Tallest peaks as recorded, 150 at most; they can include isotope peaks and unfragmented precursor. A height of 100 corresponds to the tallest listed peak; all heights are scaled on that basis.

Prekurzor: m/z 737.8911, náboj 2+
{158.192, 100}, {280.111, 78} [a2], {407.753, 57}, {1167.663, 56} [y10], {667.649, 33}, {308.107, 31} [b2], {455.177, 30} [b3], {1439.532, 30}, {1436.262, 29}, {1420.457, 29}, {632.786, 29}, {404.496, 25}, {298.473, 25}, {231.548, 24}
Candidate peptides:
1) C[Carbamidomethyl]FFIAQSYVLVK	weak, 60%
Neutral mass: 1473.768 Da

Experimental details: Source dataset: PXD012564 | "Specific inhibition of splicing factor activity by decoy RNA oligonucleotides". The sample was sourced from Homo sapiens. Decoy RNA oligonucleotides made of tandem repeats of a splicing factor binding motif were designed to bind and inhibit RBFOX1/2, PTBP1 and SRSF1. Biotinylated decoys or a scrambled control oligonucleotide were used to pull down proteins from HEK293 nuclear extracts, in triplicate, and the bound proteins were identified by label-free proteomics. Sample conditions: strain: HEK293; material: nuclear extract; extract: biotinylated RNA oligonucleotide pull-down. Proteins were proteolysed with trypsin. Instrument used: Q Exactive. The peak lists were processed by MaxQuant, which moves fragments of known charge to their 1+ m/z.